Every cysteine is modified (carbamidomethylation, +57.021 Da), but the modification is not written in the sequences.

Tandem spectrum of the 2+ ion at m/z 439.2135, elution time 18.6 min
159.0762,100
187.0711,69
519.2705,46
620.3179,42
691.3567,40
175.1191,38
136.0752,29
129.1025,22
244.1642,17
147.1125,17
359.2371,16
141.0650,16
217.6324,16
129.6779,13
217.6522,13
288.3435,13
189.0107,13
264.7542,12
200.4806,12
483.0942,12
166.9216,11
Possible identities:
1) DAATCLAR - 0.99
Modifications: only the fixed ones; Molecular formula: C34H60N12O13S; Calculated mass: 876.4124 Da; Share of listed intensity explained: 62%; Bond coverage: 5 of 7; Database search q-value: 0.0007; Neutral mass: 876.412 Da; Order not shown by the fragments: D1-A2, L6-A7
Fragment assignments: [(175.1191, "y1"), (359.2371, "y3"), (519.2705, "y4"), (620.3179, "y5"), (691.3567, "y6"), (187.0711, "b2"), (159.0762, "a2")]

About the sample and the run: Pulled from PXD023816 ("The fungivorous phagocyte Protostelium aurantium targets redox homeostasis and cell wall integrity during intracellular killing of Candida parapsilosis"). Species listed for the study: Lodderomyces parapsilosis and Planoprotostelium fungivorum. Amoebae sonicated; granule-enriched pellet extracted with 2% acetic acid, concentrated (10 kDa filter), reduced, alkylated, precipitated, trypsin/LysC digested; nano-LC (Acclaim PepMap C18, 50 cm) on Q Exactive HF, positive mode, data-dependent Top15 HCD. The sample: material: amoeba trophozoite cytoplasmic granules; medium: 2 mM phosphate buffer with Candida parapsilosis as food; extract: 2% acetic acid extract of membrane pellet, 10 kDa concentrated. The digesting enzyme was trypsin. What were the spectra measured on? Q Exactive HF.